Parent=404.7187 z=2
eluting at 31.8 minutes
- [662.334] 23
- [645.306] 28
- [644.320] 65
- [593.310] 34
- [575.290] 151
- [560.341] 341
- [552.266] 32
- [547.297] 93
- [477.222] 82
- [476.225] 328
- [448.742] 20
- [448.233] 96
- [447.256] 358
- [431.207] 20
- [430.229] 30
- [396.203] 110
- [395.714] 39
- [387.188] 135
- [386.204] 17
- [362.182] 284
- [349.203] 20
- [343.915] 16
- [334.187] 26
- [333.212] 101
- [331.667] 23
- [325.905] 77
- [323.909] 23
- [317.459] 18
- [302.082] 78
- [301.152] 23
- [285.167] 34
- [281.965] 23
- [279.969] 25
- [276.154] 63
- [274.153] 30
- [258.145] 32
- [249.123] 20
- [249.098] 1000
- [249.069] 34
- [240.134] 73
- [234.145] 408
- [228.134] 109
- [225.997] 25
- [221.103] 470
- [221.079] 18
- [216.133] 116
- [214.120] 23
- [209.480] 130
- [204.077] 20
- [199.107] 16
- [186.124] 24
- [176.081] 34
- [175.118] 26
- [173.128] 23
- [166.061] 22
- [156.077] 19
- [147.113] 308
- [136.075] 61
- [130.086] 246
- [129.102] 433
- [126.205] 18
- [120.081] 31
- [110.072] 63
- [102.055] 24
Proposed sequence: [Gln->pyro-Glu]-QHLNVSK (99%)
Molecular formula: C35H57N11O11 | Monoisotopic mass: 807.4239 Da | Error: -1.3 ppm | Explained intensity: 79% | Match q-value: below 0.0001 | Source protein: Leucine--tRNA ligase (leuS, A0A3Q8C9T9) | Protein positions: 756-762 | Organism: Liquorilactobacillus hordei | Neutral mass: 807.423 Da | Order not fixed by the main ion series: none
Marked peaks:
mz,ion
249.098,b2
221.103,a2
129.102,y1-H2O
234.145,y2
447.256,y4
560.341,y5
476.225,b4
147.113,y1
362.182,b3
130.086,y1-NH3
575.290,b5
216.133,y2-H2O
396.203,precursor-NH3(2+)
228.134,LN internal
333.212,y3
448.233,a4
547.297,a5
644.320,b6-H2O
110.072,Imm-H
395.714,precursor-H2O(2+)
430.229,y4-NH3
334.187,a3
186.124,NV-CO internal
214.120,NV internal
331.667,b6(2+)
301.152,NVS internal
349.203,y6(2+)

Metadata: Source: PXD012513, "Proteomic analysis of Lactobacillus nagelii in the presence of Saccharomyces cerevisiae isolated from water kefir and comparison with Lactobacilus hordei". Conditions of this sample: organism: Liquorilactobacillus hordei; strain: TMW 1.1822; material: whole culture cells; treatment: none (single culture); time: 10 hour; medium: water kefir medium. Protease for the digest: trypsin. The mass spectrometer used was Q Exactive HF, with HCD as the fragmentation method.